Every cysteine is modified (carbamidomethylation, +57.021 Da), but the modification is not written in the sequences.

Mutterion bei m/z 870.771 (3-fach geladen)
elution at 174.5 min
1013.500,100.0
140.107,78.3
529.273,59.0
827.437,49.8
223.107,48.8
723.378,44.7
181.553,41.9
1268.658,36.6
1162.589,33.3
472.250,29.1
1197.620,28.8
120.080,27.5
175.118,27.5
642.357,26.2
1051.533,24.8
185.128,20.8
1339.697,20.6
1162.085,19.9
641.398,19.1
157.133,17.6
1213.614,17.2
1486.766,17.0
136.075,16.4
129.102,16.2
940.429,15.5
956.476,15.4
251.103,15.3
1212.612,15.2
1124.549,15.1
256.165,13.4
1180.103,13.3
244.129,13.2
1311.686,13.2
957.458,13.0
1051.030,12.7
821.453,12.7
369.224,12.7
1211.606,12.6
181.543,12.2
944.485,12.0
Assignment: QFAEMYVAK(+56.03)FAAK(+56.03)GEGQLGPAER
Match confidence: 90%
Modified residues: propionylation on K9 and propionylation on K13
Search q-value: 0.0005
Species: Homo sapiens
Fragment ions:
1013.500,100.0 "y10"
140.107,78.3 "unknown"
529.273,59.0 "y5"
827.437,49.8 "y8"
223.107,48.8 "unknown"
723.378,44.7 "unknown"
181.553,41.9 "unknown"
1268.658,36.6 "y12"
1162.589,33.3 "unknown"
472.250,29.1 "y4"
1197.620,28.8 "y11"
120.080,27.5 "F immonium"
175.118,27.5 "y1"
642.357,26.2 "y6"
1051.533,24.8 "unknown"
185.128,20.8 "unknown"
1339.697,20.6 "y13"
1162.085,19.9 "unknown"
641.398,19.1 "unknown"
157.133,17.6 "unknown"
1213.614,17.2 "unknown"
1486.766,17.0 "y14"
136.075,16.4 "Y immonium"
129.102,16.2 "unknown"
940.429,15.5 "b8"
956.476,15.4 "y9"
251.103,15.3 "unknown"
1212.612,15.2 "unknown"
1124.549,15.1 "b9"
256.165,13.4 "int(AK(+56.03))"
1180.103,13.3 "unknown"
244.129,13.2 "unknown"
1311.686,13.2 "unknown"
957.458,13.0 "unknown"
1051.030,12.7 "unknown"
821.453,12.7 "unknown"
369.224,12.7 "unknown"
1211.606,12.6 "unknown"
181.543,12.2 "unknown"
944.485,12.0 "unknown"

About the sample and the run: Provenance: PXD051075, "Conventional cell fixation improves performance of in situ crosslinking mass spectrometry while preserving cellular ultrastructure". Organisms in this study: Escherichia coli and Homo sapiens. Sample details: strain: A549; material: cells; treatment: 4% formaldehyde fixation; dose: 1 mM labeling reagent; time: 30 min labeling; medium: Ham's F-12K with 10% FBS. Proteins were cut into peptides with trypsin. Data were collected with HCD fragmentation on Orbitrap Eclipse.